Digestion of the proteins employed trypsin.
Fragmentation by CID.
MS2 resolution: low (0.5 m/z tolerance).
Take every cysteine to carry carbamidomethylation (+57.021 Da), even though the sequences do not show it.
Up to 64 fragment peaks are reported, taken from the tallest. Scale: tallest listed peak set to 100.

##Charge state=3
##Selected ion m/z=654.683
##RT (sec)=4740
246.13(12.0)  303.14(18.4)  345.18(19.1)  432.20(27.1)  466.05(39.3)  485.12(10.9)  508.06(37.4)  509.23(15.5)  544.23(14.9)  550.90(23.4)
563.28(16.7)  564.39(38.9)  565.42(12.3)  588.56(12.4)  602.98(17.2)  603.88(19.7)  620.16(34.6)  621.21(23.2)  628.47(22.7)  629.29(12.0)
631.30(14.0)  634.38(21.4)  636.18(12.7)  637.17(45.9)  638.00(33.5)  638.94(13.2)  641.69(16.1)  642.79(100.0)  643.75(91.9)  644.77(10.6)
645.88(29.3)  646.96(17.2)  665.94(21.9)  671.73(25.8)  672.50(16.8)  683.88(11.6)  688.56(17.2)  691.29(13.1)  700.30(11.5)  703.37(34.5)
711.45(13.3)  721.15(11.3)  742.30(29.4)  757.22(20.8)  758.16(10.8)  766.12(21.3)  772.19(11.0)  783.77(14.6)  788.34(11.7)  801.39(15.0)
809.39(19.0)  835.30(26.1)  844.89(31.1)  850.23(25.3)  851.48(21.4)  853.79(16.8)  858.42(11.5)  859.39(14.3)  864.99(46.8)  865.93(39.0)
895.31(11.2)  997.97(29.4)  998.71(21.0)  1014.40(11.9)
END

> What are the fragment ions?
246.13 [y2], 345.18 [y3], 432.20 [y4], 563.28 [y5], 620.16 [y6], 721.15 [y7], 835.30 [y8], 303.14 [b3], 1014.40 [b10], 508.06 [b10++], 564.39 [b11++], 671.73 [b13++], 700.30 [b14++], 766.12 [b15++], 809.39 [b16++]

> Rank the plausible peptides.
SQSVEIISGLLNTGMSVAR
Match probability: 99%

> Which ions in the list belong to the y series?
y2, y3, y4, y5, y6, y7 and y8.

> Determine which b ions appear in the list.
b3, b10, b11, b13, b14, b15 and b16.